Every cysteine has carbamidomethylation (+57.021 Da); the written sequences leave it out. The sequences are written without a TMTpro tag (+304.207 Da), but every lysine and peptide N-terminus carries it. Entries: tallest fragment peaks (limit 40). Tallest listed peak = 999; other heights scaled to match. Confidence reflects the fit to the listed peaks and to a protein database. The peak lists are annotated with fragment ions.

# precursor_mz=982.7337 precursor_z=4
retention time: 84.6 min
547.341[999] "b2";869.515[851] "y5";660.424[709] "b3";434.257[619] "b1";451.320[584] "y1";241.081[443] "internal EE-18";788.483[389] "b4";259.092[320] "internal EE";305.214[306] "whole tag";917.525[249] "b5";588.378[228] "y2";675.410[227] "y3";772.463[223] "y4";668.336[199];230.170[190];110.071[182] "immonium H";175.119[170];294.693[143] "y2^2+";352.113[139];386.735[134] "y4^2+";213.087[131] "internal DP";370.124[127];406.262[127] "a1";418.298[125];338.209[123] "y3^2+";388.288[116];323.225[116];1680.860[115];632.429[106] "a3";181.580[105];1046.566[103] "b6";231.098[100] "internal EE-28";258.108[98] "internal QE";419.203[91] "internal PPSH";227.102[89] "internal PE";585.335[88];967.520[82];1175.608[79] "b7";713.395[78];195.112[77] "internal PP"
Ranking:
#1 ELLQEEEEEEEEEDILSRDPSPEPPSHK, 90%
Formula: C155[13C]14H265N37[15N]4O65
Explained intensity: 82%
Bond coverage: 12 of 27
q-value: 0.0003
Taxon: Mus musculus

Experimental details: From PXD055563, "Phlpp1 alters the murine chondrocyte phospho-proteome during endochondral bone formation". Source species: Mus musculus. The sample: material: chondrocytes; extract: total protein (unenriched); fraction: 06. Proteins were digested with trypsin. The instrument in this experiment was Orbitrap Fusion Lumos.